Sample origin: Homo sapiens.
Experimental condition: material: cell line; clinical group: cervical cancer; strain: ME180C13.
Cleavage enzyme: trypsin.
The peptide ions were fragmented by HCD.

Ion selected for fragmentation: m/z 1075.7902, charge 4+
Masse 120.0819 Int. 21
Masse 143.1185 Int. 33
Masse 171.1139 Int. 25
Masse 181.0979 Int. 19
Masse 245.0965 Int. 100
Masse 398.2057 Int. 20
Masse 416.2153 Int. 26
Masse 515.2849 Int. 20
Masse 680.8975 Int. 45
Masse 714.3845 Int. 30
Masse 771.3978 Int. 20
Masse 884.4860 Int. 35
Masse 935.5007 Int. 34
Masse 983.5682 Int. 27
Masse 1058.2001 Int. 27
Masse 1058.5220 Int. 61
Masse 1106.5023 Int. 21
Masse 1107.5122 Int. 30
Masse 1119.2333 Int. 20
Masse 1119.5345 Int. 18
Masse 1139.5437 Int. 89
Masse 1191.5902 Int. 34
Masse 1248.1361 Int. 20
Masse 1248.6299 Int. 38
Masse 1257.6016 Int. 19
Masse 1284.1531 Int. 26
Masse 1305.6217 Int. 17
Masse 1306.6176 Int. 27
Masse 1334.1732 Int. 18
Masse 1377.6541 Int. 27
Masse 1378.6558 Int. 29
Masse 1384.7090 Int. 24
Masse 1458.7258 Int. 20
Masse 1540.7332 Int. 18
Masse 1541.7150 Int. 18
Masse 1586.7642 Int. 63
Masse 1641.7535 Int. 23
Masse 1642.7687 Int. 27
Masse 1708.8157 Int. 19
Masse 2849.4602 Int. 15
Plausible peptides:
1. AVSTGVQAGIPM[+15.9949]PC[+57.0215]FTTALSFYDGYRHEMLPASLIQAQR (90%)
Modified residues: oxidation on M12 and carbamidomethylation on C14
Calculated monoisotopic mass: 4299.0915 Da
Matched intensity: 62%
Taxon: Homo sapiens
Neutral mass: 4299.132 Da
Order taken from the database: A1-V2, S3-G5, Q7-A8, P11-M12, P13-F15, T17-A18, S20-D23, G24-L30, P31-R39
Peak assignments:
Masse 120.0819 Int. 21 = F immonium
Masse 143.1185 Int. 33 = a2+
Masse 171.1139 Int. 25 = b2+
Masse 181.0979 Int. 19 = n/a
Masse 245.0965 Int. 100 = internal PM[+15.9949]
Masse 398.2057 Int. 20 = b5-H2O+
Masse 416.2153 Int. 26 = b5+
Masse 515.2849 Int. 20 = b6+
Masse 680.8975 Int. 45 = n/a
Masse 714.3845 Int. 30 = b8+
Masse 771.3978 Int. 20 = b9+
Masse 884.4860 Int. 35 = b10+
Masse 935.5007 Int. 34 = y16++
Masse 983.5682 Int. 27 = y9+
Masse 1058.2001 Int. 27 = y27+++
Masse 1058.5220 Int. 61 = n/a
Masse 1106.5023 Int. 21 = b30+++
Masse 1107.5122 Int. 30 = n/a
Masse 1119.2333 Int. 20 = n/a
Masse 1119.5345 Int. 18 = n/a
Masse 1139.5437 Int. 89 = y29+++
Masse 1191.5902 Int. 34 = y20++
Masse 1248.1361 Int. 20 = y21++
Masse 1248.6299 Int. 38 = y21++ 13C
Masse 1257.6016 Int. 19 = n/a
Masse 1284.1531 Int. 26 = n/a
Masse 1305.6217 Int. 17 = n/a
Masse 1306.6176 Int. 27 = n/a
Masse 1334.1732 Int. 18 = y23++
Masse 1377.6541 Int. 27 = n/a
Masse 1378.6558 Int. 29 = n/a
Masse 1384.7090 Int. 24 = y24++
Masse 1458.7258 Int. 20 = n/a
Masse 1540.7332 Int. 18 = n/a
Masse 1541.7150 Int. 18 = n/a
Masse 1586.7642 Int. 63 = y27++
Masse 1641.7535 Int. 23 = n/a
Masse 1642.7687 Int. 27 = n/a
Masse 1708.8157 Int. 19 = y29++
Masse 2849.4602 Int. 15 = n/a